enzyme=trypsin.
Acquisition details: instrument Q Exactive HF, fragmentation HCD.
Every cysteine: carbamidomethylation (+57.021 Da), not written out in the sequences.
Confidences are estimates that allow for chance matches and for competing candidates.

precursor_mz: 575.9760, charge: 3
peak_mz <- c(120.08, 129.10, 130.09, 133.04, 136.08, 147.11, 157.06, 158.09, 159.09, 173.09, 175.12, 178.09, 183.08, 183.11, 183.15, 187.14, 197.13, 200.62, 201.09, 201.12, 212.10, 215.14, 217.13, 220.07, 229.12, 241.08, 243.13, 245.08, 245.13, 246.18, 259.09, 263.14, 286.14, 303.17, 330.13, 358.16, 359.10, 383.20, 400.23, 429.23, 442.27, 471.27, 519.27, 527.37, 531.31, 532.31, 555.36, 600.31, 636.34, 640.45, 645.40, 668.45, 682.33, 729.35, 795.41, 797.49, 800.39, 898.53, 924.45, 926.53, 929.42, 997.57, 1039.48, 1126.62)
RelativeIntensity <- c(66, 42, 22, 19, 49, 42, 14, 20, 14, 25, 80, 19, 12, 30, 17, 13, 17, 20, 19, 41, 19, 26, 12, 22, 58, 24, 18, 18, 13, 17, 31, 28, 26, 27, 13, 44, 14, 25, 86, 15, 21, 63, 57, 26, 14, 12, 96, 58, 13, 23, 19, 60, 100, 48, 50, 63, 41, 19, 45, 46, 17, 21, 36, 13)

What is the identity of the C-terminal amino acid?
Arginine, i.e. R.

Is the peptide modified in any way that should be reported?
Negative.

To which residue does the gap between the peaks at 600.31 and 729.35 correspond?
Gap of 129.04 observed, consistent with residue mass 129.04 for glutamate (E).

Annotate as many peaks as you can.
- y1, 175.12
- y4, 400.23
- y4²⁺, 200.62
- y5, 471.27
- y6, 600.31
- y7, 729.35
- y8, 800.39
- y9, 929.42
- b4, 442.27
- b5, 555.36
- b6, 668.45
- b7, 797.49
- b8, 926.53
- b9, 997.57
- b10, 1126.62
- y1-NH3, 158.09
- y4-NH3, 383.20
- a5, 527.37
- a6, 640.45
- a8, 898.53
- int EEA, 330.13

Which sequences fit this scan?
RLTAIIEEAEEAPGAR (0.99)